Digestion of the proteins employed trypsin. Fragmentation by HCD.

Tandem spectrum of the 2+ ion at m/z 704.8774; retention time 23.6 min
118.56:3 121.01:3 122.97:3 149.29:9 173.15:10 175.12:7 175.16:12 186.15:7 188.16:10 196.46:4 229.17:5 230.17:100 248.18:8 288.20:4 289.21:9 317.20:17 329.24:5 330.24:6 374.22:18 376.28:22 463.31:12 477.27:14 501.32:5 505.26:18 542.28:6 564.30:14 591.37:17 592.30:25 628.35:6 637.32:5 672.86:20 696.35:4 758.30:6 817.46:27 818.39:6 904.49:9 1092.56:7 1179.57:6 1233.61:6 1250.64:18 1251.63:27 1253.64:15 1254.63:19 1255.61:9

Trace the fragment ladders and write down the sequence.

The precursor m/z of 704.8774 at charge 2+ translates to a neutral mass of 1407.740 Da.

y series read C-terminus first; origin at water plus a proton (19.018):
y1 376.28: +357.26 = K(+229.16)
y2 463.31: +87.03 = S
y3 591.37: +128.06 = Q
y5 817.46: +226.09 = possibly E + P (order not shown)
y6 904.49: +87.03 = S
y8 1092.56: +188.07 = possibly G + M, or S + T (order not shown)
From the last y ion up to MH+: 316.19 = S with the terminal +229.16

From a start of one proton (1.007), the b ions read from the N-terminal end:
b1 317.20: +316.19 = S with the terminal +229.16
b2 374.22: +57.02 = G
b3 505.26: +131.04 = M
b4 592.30: +87.04 = S
b6 818.39: +226.09 = possibly E + P (order not shown)
Delta (MH+ - H2O - last b): 572.35 = residues not identified by this step

Putting the steps together: (tmt)-SGMS[226.09]QSK(tmt). This is not a full sequence.

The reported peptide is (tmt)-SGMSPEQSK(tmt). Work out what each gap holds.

PE accounts for the 226.09 gap (calc. 226.095).
Total: 1407.743 Da calculated, 1407.740 Da from the precursor.

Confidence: firm
Fragment assignments:
230.17 → intact tag
289.21 → a1
317.20 → b1
374.22 → b2
376.28 → y1
463.31 → y2
477.27 → a3
505.26 → b3
564.30 → a4
591.37 → y3
592.30 → b4
817.46 → y5
818.39 → b6
904.49 → y6
1092.56 → y8